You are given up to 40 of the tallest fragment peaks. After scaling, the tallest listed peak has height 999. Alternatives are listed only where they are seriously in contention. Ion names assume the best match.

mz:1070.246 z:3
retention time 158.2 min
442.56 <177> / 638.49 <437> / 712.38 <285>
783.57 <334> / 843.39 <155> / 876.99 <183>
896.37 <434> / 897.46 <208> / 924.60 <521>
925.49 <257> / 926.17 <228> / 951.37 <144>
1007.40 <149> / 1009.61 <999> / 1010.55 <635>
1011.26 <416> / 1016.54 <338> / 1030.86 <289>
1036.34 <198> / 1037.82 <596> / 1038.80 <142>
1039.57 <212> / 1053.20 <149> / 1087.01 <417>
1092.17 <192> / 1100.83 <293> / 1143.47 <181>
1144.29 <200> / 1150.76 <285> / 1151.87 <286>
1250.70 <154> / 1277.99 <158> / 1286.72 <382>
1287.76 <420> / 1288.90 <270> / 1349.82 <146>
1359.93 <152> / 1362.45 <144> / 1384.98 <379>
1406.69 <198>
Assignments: 638.49 (y6), 924.60 (y9), 1037.82 (y10), 1150.76 (y11), 1287.76 (y12), 1100.83 (y21++), 712.38 (b4), 783.57 (b5), 1009.61 (b7), 926.17 (b15++), 1087.01 (b18++), 1143.47 (b19++), 925.49 (y9 M+1), 1010.55 (b7 M+1), 1038.80 (y10 M+1), 1288.90 (y12 M+1)
What it could be: {"(+229.16)-GYFDAIIPEGLTENTAHLLATNPVPGLR": "probable, 90%"}
Share of listed intensity explained: 54%
Protein's organism: Paratrimastix pyriformis
Residues whose order the peaks leave open: G1-D4, P8-T15, A20-N22, P23-R28

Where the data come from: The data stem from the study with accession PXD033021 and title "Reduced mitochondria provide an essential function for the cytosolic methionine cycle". Source species: Paratrimastix pyriformis. Digestion: trypsin. Which instrument and fragmentation? Orbitrap Fusion and CID. Low-resolution MS/MS; allow 0.5 m/z on fragment masses.